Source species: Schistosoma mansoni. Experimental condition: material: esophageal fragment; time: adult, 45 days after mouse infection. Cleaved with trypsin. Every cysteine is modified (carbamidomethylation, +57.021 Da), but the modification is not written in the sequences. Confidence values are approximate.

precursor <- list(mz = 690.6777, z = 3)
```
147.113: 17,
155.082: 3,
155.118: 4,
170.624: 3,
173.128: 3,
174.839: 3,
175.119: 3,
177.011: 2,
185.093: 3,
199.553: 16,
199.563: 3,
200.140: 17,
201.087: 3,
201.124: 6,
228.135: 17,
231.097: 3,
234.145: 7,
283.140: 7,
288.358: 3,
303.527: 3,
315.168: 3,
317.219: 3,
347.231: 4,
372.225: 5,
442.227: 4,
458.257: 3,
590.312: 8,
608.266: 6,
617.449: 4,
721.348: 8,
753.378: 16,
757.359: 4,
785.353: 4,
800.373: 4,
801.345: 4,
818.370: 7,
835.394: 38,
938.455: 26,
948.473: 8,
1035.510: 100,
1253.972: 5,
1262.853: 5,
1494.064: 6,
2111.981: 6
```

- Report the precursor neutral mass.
  2069.011 Da, calculated as (m/z − 1.00728) × 3.

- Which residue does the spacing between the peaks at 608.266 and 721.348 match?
  The gap is 113.082, which matches leucine or isoleucine (L/I), residue mass 113.084.

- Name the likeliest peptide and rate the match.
  KYDNSINLSPGQYNEISK (very high)

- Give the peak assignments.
  147.113 [y1], 155.082 [int PG], 173.128 [int SI-28], 185.093 [int SP], 200.140 [int IN-28], 201.124 [int SI], 228.135 [int IN], 234.145 [y2], 283.140 [int PGQ], 315.168 [int NSI], 347.231 [y3], 458.257 [y4-18], 590.312 [y5], 608.266 [b5], 721.348 [b6], 753.378 [y6], 818.370 [b7-17], 835.394 [b7], 938.455 [y8], 948.473 [b8], 1035.510 [b9]

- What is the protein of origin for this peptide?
  Phosphatidylinositol-glycan biosynthesis class S protein (A0A3Q0KUD6), residues 284 to 301.

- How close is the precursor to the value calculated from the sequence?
  The theoretical m/z is 690.6761, which gives an error of +2.3 ppm.

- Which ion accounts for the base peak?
  m/z 1035.510 is assigned as b9, that is, the first 9 residues (KYDNSINLS), charge 1+.

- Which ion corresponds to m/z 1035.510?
  The peak at m/z 1035.510 is b9: the first 9 residues (KYDNSINLS), charge 1+.